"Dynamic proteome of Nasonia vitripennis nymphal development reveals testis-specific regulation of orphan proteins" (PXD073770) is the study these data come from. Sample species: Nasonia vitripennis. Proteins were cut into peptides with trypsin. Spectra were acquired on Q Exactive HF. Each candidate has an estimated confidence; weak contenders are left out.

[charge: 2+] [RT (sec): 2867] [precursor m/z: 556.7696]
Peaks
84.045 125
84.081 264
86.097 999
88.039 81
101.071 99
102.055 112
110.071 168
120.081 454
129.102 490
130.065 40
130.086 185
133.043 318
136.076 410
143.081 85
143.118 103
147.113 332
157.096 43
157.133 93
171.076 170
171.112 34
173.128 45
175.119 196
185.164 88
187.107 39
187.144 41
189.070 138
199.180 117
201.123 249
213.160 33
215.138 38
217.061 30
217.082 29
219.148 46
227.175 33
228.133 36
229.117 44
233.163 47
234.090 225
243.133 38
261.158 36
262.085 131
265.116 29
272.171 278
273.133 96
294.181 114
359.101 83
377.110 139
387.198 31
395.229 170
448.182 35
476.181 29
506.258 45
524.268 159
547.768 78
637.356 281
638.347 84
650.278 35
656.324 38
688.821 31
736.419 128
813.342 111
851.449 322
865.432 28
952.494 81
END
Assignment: C[+57.0215]TDVIETFK
Estimated confidence: confident, 99%
Modifications: carbamidomethylation on C1
Precursor error: +2.4 ppm
Share of listed intensity explained: 64%
Bond coverage: 8 of 8
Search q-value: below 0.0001
Protein: T-complex protein 11-like protein 1 (A0A7M7LQU4)
Position in protein: 206-214
Organism: Nasonia vitripennis
Measured neutral mass: 1111.525 Da
Residues whose order the peaks leave open: none
Assignments: imm. E-H2O (84.045); imm. K-NH3 (84.081); imm. L/I (86.097); imm. D (88.039); imm. E (102.055); imm. F (120.081); y1-H2O+ (129.102); y1-NH3+ (130.086); a1+ (133.043); y1+ (147.113); internal-VI-CO (185.164); internal-VI (213.160); internal-IE-CO (215.138); internal-TD (217.082); a2+ (234.090); internal-IE (243.133); b2+ (262.085); y2+ (294.181); b3-H2O+ (359.101); b3+ (377.110); y3+ (395.229); a4+ (448.182); b4+ (476.181); y4-H2O+ (506.258); y4+ (524.268); p-H2O++ (547.768); y5+ (637.356); y6+ (736.419); y7+ (851.449); y8+ (952.494)